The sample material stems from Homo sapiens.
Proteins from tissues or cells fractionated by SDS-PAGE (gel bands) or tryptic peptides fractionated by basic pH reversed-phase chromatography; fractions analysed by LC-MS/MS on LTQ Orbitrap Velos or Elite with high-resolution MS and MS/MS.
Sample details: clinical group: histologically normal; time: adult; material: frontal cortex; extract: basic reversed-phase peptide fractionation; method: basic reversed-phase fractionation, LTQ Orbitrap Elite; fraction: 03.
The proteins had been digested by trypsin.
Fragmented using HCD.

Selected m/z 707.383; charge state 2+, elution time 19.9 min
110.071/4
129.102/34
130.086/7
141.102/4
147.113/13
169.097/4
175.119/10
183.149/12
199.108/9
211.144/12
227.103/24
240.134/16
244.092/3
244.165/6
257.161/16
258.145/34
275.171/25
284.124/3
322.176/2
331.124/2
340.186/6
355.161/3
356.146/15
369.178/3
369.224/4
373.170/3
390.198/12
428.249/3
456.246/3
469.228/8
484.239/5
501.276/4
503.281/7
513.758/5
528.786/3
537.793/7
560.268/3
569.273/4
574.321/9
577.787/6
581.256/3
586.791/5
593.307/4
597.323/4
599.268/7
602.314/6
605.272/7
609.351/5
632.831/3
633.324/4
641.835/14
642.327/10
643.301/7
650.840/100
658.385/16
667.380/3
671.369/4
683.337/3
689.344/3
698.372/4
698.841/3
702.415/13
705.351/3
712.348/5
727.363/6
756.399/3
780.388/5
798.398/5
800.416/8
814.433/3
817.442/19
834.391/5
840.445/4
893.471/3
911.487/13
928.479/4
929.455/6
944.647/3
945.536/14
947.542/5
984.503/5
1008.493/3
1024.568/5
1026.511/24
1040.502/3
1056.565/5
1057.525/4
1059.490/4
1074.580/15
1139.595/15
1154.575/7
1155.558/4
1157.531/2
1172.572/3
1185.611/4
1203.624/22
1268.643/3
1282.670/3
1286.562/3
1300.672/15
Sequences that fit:
1. IPEEKDKALDQK | 99%
Chemical formula: C61H104N16O22
Theoretical neutral mass: 1412.7511 Da
Bonds covered: 11 of 11
Source protein: Microtubule-associated protein 1A (MAP1A, P78559)
Position in protein: 1491-1502
Measured neutral mass: 1412.751 Da
Annotated peaks: 129.102 -> y1-H2O, 130.086 -> y1-NH3, 147.113 -> y1, 183.149 -> a2, 199.108 -> int PE-CO, 211.144 -> b2, 227.103 -> int PE, 244.092 -> int DQ, 257.161 -> y2-H2O, 258.145 -> y2-NH3, 275.171 -> y2, 322.176 -> b3-H2O, 340.186 -> b3, 356.146 -> int PEE, 373.170 -> y3-NH3, 390.198 -> y3, 428.249 -> int DKAL, 456.246 -> b8++, 469.228 -> b4, 484.239 -> int PEEK, 503.281 -> y4, 528.786 -> y9-H2O++, 537.793 -> y9++, 574.321 -> y5, 593.307 -> y10-H2O++, 597.323 -> b5, 599.268 -> int PEEKD, 602.314 -> y10++, 641.835 -> y11-H2O++, 642.327 -> y11-NH3++, 650.840 -> y11++, 698.372 -> parent-H2O++, 702.415 -> y6, 712.348 -> b6, 727.363 -> int PEEKDK, 800.416 -> y7-NH3, 817.442 -> y7, 840.445 -> b7, 893.471 -> b8-H2O, 911.487 -> b8, 945.536 -> y8, 1024.568 -> b9, 1056.565 -> y9-H2O, 1074.580 -> y9, 1139.595 -> b10, 1185.611 -> y10-H2O, 1203.624 -> y10, 1282.670 -> y11-H2O, 1300.672 -> y11